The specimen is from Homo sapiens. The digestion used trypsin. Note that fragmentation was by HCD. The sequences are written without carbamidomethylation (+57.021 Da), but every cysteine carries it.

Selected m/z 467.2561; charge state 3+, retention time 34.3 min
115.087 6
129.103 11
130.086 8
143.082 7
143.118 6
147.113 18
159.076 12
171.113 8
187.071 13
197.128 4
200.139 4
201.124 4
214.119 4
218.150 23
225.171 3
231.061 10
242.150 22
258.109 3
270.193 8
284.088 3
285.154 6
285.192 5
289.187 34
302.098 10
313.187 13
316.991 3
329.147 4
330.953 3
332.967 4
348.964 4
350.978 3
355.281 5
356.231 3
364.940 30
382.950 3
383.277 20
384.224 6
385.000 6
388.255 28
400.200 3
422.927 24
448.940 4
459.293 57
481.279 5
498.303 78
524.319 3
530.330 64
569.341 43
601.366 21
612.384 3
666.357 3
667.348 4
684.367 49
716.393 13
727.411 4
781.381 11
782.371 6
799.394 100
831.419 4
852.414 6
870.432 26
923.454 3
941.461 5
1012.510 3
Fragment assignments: 147.11 [y1]; 218.15 [y2]; 289.19 [y3]; 388.26 [y4]; 459.29 [y5]; 530.33 [y6]; 601.37 [y7]; 716.39 [y8]; 831.42 [y9]; 270.19 [b2]; 383.28 [b3]; 498.30 [b4]; 569.34 [b5]; 684.37 [b6]; 799.39 [b7]; 400.20 [b7++]; 870.43 [b8]; 941.46 [b9]; 1012.51 [b10]; 129.10 [y1-H2O]; 130.09 [y1-NH3]; 200.14 [y2-H2O]; 201.12 [y2-NH3]; 481.28 [b4-NH3]; 666.36 [b6-H2O]; 781.38 [b7-H2O]; 782.37 [b7-NH3]; 852.41 [b8-H2O]; 923.45 [b9-H2O]; 355.28 [a3]; 115.09 [int AA-CO]; 143.08 [int AA]; 143.12 [int AV-CO]; 159.08 [int DA-CO]; 171.11 [int AV]; 187.07 [int DA]; 214.12 [int AAA]; 231.06 [int DD]; 242.15 [int AAV]; 258.11 [int DAA]; 302.10 [int DAD]; 313.19 [int AAAV]; 329.15 [int DAAA]
Peptide matches:
  RLLDADDAAAVAAK [0.99]
Calculated monoisotopic mass: 1398.7467 Da
Precursor error: -0.2 ppm
Bond coverage: 12 of 13
Protein: Tribbles homolog 1 (TRIB1, Q96RU8)
Observed mass: 1398.746 Da
Order taken from the database: R1-L2